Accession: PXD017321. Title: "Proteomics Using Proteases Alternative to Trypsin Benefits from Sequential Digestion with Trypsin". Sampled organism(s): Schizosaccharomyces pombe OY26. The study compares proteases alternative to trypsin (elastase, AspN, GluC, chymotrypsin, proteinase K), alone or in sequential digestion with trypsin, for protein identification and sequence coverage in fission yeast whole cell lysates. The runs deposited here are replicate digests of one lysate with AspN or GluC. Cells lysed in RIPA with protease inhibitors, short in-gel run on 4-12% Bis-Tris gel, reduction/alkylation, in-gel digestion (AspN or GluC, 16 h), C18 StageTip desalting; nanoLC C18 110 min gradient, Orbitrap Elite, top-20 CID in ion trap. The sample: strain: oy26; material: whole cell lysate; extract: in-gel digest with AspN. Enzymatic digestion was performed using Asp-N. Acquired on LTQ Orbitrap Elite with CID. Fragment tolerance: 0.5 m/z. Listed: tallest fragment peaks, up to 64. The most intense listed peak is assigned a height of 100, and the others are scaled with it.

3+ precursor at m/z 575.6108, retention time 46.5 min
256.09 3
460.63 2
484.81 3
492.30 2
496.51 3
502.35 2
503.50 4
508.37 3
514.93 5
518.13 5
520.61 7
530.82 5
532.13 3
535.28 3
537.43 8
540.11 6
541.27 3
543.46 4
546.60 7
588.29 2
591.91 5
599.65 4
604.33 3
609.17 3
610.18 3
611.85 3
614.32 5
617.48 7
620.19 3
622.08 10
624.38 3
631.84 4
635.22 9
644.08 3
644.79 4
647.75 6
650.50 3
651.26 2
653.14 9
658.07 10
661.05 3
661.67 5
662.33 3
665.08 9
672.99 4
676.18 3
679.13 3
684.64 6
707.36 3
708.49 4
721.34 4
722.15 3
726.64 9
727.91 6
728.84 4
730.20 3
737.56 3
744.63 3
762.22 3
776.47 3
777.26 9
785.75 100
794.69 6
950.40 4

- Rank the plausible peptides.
    DSAFAKAYERGMNKH	secure

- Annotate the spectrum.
  537.43,y14³⁺
620.19,b6
653.14,y11²⁺
726.64,y12²⁺
785.75,b14²⁺